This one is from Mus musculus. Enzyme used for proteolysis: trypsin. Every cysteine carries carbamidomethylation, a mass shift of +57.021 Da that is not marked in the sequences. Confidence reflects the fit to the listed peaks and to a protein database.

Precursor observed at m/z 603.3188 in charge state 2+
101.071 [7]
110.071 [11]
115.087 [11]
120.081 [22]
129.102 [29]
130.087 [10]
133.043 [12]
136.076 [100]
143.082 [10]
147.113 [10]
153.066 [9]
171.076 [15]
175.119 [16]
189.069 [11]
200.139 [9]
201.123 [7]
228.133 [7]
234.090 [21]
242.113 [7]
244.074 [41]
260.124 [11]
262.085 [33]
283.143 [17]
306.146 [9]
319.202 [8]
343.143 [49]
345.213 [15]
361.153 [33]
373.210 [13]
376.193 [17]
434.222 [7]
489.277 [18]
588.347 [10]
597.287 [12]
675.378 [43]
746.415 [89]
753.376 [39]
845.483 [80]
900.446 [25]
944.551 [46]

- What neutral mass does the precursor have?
  (m/z − 1.00728) × 2 = 1204.623 Da.

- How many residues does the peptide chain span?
  Number of residues: 12.

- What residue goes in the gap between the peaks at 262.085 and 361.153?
  The interval measures 99.068 and matches valine (V), residue mass 99.068.

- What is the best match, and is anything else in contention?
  {"CTVVASVLGSGR": "high"}

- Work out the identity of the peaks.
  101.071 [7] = unknown
110.071 [11] = unknown
115.087 [11] = unknown
120.081 [22] = unknown
129.102 [29] = unknown
130.087 [10] = unknown
133.043 [12] = a1
136.076 [100] = unknown
143.082 [10] = unknown
147.113 [10] = unknown
153.066 [9] = unknown
171.076 [15] = unknown
175.119 [16] = y1
189.069 [11] = unknown
200.139 [9] = unknown
201.123 [7] = TV internal
228.133 [7] = unknown
234.090 [21] = a2
242.113 [7] = unknown
244.074 [41] = b2-H2O
260.124 [11] = unknown
262.085 [33] = b2
283.143 [17] = unknown
306.146 [9] = unknown
319.202 [8] = unknown
343.143 [49] = b3-H2O
345.213 [15] = unknown
361.153 [33] = b3
373.210 [13] = unknown
376.193 [17] = y4
434.222 [7] = unknown
489.277 [18] = y5
588.347 [10] = y6
597.287 [12] = unknown
675.378 [43] = y7
746.415 [89] = y8
753.376 [39] = unknown
845.483 [80] = y9
900.446 [25] = unknown
944.551 [46] = y10
Probable co-eluting peptide: AAYFGVYDTAK/2 at m/z 603.30, with 143.082 (b2), 147.113 (y1), 306.146 (b3), 434.222 (y4), 597.287 (y5), 753.376 (y7), 900.446 (y8)